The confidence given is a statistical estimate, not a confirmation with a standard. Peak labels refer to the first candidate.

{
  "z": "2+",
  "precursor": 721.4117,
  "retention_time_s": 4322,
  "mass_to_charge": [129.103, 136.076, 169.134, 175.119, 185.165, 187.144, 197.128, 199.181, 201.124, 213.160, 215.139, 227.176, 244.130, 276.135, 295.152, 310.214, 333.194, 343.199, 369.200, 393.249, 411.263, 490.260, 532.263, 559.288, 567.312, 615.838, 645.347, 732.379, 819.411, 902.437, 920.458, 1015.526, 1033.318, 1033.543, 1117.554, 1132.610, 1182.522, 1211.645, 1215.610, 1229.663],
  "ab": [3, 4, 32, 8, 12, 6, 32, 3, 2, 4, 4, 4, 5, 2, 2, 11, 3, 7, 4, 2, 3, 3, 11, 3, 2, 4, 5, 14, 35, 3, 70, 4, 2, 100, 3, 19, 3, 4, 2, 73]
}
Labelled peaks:
mz,ion
136.076,Y immonium
169.134,int(VP-CO)
175.119,y1
185.165,a2
187.144,int(LT-CO)
197.128,int(VP)
201.124,int(SI)
213.160,b2
215.139,int(LT)
295.152,y2-NH3
310.214,b3
369.200,y3
411.263,int(PVLT)
532.263,y4
645.347,y5
732.379,y6
819.411,y7
920.458,y8
1015.526,y9-H2O
1033.543,y9
1132.610,y10
1211.645,y11-H2O
1229.663,y11
Peptide matches:
#1 IVPVLTSSIYGHR - very strong
Explained intensity: 89%
Protein: Uncharacterized protein (g.6961, A0A1B6GQ76)
Measured neutral mass: 1440.809 Da
Order not shown by the fragments: I1-V2, G11-H12

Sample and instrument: Spermatostyles microdissected from seminal vesicles, sperm removed, solubilised in Laemmli buffer, separated by SDS-PAGE into 4 slices, in-gel trypsin digestion; nanoLC C18 90 min gradient on Orbitrap Fusion Lumos, data-dependent top-20 CID MS/MS. Experimental condition: organism: Cuerna striata; material: spermatostyles (pooled from several males); extract: SDS-PAGE gel slice, in-gel tryptic digest; fraction: gel slice 3. Cleaved with trypsin. Data were collected on Orbitrap Fusion Lumos.